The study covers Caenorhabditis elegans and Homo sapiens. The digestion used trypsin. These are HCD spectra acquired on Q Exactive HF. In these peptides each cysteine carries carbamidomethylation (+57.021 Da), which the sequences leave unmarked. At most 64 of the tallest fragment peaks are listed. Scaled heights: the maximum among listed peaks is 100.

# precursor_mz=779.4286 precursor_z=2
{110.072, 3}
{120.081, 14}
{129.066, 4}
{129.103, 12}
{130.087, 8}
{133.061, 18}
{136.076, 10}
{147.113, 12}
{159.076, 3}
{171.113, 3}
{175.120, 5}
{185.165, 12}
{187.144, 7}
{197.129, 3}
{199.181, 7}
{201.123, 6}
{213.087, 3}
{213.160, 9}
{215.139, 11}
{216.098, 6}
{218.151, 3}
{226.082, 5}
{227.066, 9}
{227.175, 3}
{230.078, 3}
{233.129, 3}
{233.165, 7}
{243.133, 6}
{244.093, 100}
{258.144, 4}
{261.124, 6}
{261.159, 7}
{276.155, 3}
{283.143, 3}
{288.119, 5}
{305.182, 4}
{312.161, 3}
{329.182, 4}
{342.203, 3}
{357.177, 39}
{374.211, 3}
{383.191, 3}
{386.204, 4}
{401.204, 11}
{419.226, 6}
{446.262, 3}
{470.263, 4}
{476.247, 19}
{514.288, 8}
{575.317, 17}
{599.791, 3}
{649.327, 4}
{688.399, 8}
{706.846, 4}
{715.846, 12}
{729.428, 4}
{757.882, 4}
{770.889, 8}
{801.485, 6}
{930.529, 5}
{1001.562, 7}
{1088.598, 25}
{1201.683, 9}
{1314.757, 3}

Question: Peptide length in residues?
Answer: It has 15 residues.

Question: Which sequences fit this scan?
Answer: DQLISAELIVGNSAK
Reliability: almost certain, 99%

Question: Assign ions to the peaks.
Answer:
129.103 → y1-H2O
130.087 → y1-NH3
147.113 → y1
159.076 → internal SA
185.165 → internal IV-CO
199.181 → internal LI-CO
201.123 → y2-NH3
213.160 → internal IV
215.139 → internal EL-CO
216.098 → a2
218.151 → y2
226.082 → b2-H2O
227.066 → b2-NH3
227.175 → internal LI
243.133 → internal EL
244.093 → b2
288.119 → internal SAE
305.182 → y3
329.182 → a3
357.177 → b3
401.204 → internal ISAE
419.226 → y4
470.263 → b4
476.247 → y5
575.317 → y6
688.399 → y7
801.485 → y8
930.529 → y9
1001.562 → y10
1088.598 → y11
1201.683 → y12
1314.757 → y13

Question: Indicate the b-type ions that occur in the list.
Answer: b2, b3 and b4.

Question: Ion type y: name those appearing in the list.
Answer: y1, y2, y3, y4, y5, y6, y7, y8, y9, y10, y11, y12 and y13.